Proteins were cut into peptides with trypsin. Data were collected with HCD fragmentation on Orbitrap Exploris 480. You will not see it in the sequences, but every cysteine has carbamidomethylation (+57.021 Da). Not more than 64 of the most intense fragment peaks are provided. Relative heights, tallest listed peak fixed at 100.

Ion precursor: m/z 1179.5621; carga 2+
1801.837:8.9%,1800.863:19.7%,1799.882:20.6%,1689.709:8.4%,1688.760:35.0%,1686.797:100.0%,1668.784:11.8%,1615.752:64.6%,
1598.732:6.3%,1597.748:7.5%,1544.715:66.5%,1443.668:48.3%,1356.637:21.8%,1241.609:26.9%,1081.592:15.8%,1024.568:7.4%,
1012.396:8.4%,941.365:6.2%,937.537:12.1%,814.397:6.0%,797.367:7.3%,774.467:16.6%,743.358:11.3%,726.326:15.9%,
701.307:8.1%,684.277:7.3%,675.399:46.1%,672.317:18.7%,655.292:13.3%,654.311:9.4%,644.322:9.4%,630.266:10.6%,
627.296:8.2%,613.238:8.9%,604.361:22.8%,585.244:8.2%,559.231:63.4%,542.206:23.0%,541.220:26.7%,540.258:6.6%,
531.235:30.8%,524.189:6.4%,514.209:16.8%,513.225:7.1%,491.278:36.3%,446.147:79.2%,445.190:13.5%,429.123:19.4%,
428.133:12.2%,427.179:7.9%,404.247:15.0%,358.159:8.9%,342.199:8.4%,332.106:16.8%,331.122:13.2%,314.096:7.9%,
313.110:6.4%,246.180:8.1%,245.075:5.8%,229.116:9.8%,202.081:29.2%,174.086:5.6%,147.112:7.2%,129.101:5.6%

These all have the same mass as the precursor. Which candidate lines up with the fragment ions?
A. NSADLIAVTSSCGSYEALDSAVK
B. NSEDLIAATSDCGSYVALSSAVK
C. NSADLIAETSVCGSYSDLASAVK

Option B. Matched b and y fragment ions: 4 for A, 24 for B and 8 for C.

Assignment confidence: 99%
Annotation:
y1	147.112
y2	246.180
y4	404.247
y5	491.278
y6	604.361
y7	675.399
y8	774.467
y9	937.537
y10	1024.568
y11	1081.592
y12	1241.609
y13	1356.637
y14	1443.668
y15	1544.715
y16	1615.752
y17	1686.797
y18	1799.882
b2	202.081
b3	331.122
b4	446.147
b5	559.231
b6	672.317
b7	743.358
b8	814.397
y1-H2O	129.101
y16-H2O	1597.748
y16-NH3	1598.732
y17-H2O	1668.784
b3-H2O	313.110
b3-NH3	314.096
b4-H2O	428.133
b4-NH3	429.123
b5-H2O	541.220
b5-NH3	542.206
b6-H2O	654.311
b6-NH3	655.292
b7-NH3	726.326
b8-NH3	797.367
a2	174.086
a5	531.235
a6	644.322
internal DL	229.116
internal ED	245.075
internal SED	332.106
internal DLI	342.199
internal EDL	358.159
internal SEDL	445.190